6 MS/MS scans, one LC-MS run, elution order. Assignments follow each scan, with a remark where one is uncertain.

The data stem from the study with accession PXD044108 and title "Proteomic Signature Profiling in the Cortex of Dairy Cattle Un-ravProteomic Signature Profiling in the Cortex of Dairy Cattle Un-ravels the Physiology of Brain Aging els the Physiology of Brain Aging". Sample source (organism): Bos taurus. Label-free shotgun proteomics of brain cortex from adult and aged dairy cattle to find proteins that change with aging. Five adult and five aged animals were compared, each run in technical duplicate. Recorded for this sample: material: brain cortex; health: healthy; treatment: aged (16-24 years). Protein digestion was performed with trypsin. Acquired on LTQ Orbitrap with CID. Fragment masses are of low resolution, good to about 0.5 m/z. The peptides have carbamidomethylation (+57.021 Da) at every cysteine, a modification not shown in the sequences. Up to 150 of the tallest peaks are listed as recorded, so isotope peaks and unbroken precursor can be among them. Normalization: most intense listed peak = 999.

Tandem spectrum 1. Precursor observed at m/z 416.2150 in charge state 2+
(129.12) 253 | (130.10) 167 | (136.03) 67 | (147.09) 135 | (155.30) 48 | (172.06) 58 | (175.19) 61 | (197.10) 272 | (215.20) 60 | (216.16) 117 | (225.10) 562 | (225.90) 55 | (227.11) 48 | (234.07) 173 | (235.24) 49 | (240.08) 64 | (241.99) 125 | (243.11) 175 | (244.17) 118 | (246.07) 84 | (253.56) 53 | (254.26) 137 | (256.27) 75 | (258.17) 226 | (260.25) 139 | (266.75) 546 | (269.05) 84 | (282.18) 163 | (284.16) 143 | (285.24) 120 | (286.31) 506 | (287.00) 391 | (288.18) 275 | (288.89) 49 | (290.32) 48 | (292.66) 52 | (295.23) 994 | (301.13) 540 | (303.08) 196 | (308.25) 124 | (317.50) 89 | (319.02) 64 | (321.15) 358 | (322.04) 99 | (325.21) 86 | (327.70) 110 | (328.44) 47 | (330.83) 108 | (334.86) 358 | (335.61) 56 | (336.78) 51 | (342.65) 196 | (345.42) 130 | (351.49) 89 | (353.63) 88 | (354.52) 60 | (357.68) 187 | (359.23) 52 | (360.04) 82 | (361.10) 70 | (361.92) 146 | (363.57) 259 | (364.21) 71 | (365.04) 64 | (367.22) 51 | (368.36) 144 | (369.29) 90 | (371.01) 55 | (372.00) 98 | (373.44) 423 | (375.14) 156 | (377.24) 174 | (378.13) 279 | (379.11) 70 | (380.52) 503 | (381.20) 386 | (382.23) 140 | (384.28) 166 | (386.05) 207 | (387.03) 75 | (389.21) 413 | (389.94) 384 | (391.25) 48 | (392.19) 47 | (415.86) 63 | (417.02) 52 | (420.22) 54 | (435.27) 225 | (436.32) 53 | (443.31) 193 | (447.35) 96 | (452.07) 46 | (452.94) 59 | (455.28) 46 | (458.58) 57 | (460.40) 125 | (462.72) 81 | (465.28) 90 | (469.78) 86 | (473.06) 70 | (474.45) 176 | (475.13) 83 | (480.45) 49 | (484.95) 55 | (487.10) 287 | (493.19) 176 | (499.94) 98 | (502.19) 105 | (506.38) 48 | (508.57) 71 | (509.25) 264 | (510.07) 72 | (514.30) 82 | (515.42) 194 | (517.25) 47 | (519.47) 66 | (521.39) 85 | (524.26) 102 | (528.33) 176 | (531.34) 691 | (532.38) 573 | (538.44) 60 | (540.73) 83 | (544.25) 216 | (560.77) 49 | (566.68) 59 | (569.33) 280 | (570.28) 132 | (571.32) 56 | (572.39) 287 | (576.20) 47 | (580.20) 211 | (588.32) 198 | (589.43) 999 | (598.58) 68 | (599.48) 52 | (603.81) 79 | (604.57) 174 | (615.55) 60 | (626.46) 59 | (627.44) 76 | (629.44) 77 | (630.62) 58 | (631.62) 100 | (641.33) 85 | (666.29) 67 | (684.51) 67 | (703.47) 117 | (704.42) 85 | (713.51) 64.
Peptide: ELGPNSSK 99%
Modified residues: none
Calculated mass: 830.4134 Da
Precursor error: +2.5 ppm
Matched intensity: 18%
Source protein: Calpain-1 catalytic subunit (CAPN1, Q27970)
Precursor neutral mass: 830.415 Da
Marked peaks: y1+ = 147.09, a2+ = 215.20, b2+ = 243.11, y5++ = 266.75, b3-H2O+ = 282.18, y6++ = 295.23, y3+ = 321.15, y4+ = 435.27, y4+ iso1 = 436.32, y5+ = 532.38, y6+ = 589.43

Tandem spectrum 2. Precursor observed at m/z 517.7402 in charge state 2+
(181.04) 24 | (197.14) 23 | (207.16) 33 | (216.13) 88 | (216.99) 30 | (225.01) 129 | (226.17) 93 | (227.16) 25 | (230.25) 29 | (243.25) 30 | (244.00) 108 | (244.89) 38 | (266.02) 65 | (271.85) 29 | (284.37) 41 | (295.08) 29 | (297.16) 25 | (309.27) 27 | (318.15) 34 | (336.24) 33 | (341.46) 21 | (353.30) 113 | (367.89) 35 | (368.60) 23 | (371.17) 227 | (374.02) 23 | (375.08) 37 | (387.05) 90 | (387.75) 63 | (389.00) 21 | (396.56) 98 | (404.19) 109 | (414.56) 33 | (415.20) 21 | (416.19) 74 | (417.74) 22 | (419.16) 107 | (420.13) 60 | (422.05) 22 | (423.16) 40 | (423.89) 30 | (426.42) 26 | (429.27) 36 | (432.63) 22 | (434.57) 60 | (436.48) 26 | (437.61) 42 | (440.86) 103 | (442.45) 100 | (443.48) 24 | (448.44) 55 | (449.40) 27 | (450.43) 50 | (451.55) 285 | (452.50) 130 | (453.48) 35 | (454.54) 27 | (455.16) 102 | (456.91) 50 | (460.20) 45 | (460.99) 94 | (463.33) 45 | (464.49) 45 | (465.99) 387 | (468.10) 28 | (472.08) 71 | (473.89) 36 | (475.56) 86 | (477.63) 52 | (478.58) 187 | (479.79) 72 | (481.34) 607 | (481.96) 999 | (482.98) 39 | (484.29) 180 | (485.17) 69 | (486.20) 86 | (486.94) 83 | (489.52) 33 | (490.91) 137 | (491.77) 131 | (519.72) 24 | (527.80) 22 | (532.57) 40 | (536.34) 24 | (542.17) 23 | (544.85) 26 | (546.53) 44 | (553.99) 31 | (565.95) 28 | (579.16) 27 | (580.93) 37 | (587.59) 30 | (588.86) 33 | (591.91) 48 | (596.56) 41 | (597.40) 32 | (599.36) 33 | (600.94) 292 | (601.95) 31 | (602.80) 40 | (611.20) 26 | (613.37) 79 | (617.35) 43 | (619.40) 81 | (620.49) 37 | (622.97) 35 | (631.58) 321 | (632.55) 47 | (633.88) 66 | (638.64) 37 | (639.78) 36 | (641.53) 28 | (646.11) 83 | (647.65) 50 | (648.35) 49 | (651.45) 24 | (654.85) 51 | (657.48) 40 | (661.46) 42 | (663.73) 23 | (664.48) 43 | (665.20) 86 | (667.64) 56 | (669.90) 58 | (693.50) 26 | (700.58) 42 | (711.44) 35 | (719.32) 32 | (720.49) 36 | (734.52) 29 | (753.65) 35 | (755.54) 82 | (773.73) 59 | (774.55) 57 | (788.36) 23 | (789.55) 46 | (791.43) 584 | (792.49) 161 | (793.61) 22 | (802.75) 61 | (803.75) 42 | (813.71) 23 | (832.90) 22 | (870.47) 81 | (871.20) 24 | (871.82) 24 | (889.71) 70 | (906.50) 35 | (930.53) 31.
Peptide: NECFLSHK 90%
Modified residues: only the fixed ones
Calculated mass: 1033.4651 Da
Precursor error: +0.7 ppm
Matched intensity: 22%
Source protein: Albumin (ALB, P02769)
Precursor neutral mass: 1033.466 Da
Marked peaks: a2+ = 216.13, b2+ = 244.00, y3-H2O+ = 353.30, y3+ = 371.17, b3-NH3+ = 387.05, y6++ = 396.56, b3+ = 404.19, y7++ = 460.99, y4+ = 484.29, y4+ iso1 = 485.17, y5+ = 631.58, y5+ iso1 = 632.55, y6+ = 791.43, y6+ iso1 = 792.49, b7-H2O+ = 870.47

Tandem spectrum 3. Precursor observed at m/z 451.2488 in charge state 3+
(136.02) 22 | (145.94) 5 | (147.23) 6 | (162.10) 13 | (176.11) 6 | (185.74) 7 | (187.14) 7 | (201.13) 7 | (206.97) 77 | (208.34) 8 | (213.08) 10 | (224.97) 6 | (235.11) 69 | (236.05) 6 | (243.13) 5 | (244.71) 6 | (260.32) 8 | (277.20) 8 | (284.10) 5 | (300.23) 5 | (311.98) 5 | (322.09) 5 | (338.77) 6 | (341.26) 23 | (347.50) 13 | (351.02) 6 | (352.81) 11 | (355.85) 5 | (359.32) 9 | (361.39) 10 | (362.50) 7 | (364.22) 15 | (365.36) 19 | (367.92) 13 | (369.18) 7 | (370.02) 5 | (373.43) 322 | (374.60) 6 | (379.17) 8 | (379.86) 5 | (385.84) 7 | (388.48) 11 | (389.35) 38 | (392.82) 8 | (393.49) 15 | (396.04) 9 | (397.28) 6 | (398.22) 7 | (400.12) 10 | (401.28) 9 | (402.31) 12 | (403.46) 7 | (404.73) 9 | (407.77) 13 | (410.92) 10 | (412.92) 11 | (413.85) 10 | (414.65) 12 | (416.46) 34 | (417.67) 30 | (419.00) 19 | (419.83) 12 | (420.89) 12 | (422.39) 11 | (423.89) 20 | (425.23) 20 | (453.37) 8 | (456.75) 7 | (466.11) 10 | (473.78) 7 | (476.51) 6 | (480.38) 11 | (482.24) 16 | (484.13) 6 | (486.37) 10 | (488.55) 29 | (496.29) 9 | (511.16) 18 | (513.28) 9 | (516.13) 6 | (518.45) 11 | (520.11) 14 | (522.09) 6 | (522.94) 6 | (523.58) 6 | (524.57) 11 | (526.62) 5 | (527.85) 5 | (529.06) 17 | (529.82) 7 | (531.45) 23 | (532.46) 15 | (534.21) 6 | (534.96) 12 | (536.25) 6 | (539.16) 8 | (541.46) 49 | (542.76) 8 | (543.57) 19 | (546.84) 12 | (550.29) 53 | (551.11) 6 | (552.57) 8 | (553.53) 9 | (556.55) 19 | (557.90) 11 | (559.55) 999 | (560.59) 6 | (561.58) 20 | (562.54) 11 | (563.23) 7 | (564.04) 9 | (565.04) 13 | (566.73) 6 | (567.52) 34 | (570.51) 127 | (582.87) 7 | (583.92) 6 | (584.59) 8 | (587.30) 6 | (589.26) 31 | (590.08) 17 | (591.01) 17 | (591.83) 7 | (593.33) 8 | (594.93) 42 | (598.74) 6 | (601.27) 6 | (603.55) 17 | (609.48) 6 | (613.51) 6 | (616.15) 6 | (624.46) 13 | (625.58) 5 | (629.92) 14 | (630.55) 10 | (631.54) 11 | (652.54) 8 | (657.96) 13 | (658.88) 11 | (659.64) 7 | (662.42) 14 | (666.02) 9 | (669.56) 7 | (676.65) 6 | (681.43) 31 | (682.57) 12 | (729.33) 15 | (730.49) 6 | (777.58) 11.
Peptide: YAPDKTSTVLTR 70%
Precursor neutral mass: 1350.725 Da
Marked peaks: b2+ = 235.11, y10+++ or b7-H2O++ = 373.43, b8-H2O++ = 423.89, y4+ = 488.55, y10++ = 559.55, y11++ = 594.93

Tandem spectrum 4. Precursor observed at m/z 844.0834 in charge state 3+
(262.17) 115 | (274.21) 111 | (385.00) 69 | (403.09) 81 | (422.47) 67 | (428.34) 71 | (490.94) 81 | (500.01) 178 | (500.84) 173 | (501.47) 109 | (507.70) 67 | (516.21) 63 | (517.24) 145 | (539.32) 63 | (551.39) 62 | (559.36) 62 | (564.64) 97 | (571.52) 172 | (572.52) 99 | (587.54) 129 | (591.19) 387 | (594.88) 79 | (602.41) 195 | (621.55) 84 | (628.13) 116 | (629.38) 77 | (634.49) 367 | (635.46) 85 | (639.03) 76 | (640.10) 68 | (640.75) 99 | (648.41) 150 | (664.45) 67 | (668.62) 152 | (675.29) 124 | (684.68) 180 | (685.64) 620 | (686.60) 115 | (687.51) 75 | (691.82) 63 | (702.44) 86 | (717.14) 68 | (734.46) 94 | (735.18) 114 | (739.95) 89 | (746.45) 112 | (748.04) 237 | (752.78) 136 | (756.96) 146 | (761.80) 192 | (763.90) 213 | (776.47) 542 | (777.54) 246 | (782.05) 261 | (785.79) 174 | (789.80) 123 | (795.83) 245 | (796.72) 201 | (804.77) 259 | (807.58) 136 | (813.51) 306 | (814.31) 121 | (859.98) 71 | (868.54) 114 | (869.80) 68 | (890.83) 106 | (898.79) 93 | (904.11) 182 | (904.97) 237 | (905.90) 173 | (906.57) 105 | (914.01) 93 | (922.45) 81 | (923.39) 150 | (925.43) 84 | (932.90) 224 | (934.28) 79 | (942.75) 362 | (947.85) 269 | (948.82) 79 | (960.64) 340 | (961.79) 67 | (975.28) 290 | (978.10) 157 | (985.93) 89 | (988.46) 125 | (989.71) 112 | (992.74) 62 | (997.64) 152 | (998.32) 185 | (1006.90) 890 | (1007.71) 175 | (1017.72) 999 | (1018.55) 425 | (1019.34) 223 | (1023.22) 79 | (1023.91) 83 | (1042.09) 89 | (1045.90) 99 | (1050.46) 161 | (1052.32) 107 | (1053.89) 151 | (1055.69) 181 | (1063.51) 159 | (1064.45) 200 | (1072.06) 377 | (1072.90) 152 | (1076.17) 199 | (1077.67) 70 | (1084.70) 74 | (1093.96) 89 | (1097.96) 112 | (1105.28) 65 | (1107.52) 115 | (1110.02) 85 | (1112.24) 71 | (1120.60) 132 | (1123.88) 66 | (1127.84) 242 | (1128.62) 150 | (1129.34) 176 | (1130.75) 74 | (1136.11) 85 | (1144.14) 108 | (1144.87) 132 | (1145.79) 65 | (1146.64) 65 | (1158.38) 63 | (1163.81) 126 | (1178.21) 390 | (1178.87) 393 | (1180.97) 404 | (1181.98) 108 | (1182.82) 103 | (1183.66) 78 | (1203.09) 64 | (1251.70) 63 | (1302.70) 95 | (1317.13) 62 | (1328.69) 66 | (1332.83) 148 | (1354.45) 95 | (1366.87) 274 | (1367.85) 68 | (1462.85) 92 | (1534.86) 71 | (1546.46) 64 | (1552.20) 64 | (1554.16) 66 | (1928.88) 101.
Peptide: not identified
Precursor neutral mass: 2529.228 Da

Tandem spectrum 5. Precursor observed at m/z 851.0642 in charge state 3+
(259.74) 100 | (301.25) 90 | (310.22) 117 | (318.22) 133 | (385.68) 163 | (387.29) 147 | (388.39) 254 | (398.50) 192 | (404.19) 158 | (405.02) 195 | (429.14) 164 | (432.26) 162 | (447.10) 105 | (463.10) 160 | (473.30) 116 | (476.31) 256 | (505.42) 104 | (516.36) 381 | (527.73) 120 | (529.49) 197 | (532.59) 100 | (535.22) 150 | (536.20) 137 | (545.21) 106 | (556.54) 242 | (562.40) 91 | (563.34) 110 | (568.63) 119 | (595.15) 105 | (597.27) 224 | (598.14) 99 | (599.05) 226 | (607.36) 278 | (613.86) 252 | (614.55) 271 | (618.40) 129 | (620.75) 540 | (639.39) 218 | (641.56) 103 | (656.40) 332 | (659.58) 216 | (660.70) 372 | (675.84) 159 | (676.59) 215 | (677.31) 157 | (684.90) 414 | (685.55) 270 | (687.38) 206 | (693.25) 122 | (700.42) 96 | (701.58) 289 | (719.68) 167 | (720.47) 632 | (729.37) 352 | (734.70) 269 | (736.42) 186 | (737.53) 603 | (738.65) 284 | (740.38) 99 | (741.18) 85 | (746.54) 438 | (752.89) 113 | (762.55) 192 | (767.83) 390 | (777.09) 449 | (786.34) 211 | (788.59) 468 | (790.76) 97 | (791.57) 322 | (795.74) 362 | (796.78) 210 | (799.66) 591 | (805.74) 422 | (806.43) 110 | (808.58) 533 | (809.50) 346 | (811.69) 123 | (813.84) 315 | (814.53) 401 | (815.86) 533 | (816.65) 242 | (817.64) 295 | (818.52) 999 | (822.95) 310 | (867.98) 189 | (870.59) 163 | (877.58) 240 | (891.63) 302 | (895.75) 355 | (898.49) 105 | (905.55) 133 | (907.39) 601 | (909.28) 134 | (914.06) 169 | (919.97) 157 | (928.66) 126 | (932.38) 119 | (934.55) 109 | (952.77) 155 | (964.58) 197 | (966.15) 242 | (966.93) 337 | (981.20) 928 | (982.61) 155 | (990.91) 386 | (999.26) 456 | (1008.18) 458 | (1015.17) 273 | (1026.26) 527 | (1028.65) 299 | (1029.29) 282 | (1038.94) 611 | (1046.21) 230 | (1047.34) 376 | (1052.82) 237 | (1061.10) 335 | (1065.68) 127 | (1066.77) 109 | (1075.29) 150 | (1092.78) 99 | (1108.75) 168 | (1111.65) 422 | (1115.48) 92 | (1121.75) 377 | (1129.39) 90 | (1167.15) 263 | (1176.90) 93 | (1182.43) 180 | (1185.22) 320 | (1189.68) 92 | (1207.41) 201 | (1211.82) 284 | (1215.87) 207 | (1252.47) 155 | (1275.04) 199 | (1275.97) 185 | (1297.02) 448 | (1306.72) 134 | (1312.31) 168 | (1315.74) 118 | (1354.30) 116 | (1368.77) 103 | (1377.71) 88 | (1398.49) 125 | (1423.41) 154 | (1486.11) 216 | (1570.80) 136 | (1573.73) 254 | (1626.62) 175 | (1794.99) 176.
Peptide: unassigned
Precursor neutral mass: 2550.171 Da

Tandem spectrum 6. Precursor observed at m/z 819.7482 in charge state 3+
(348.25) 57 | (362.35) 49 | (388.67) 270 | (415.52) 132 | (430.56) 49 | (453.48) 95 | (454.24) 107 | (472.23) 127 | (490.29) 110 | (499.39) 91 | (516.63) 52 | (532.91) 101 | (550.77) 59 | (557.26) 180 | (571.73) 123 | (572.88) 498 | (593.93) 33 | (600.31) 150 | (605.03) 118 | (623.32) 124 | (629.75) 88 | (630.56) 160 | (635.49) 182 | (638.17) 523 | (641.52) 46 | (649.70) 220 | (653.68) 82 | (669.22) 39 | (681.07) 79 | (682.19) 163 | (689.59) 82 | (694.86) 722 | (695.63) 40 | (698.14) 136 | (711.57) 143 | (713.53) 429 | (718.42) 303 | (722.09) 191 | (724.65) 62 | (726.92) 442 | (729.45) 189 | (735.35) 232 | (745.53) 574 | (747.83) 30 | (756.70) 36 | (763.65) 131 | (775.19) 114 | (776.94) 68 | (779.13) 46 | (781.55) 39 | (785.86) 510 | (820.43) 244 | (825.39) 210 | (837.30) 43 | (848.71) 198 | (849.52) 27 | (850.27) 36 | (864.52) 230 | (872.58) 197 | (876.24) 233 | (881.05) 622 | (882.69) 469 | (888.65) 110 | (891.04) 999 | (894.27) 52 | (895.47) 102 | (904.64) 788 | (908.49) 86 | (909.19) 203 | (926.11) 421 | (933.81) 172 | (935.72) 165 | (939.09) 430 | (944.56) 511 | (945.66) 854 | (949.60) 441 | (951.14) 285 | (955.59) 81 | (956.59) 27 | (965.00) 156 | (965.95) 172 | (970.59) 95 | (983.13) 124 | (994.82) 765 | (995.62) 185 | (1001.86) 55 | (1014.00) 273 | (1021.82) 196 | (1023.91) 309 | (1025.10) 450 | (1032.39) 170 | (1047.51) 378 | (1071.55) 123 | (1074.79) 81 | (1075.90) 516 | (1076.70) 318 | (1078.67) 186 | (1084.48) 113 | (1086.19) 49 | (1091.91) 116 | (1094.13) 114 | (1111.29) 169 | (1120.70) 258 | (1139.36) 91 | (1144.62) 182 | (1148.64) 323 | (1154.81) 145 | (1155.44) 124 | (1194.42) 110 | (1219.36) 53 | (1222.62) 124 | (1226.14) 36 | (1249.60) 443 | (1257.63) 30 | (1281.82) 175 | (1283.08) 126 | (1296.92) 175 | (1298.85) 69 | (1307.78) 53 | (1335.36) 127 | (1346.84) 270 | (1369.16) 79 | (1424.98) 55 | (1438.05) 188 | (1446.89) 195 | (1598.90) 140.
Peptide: unassigned
Precursor neutral mass: 2456.223 Da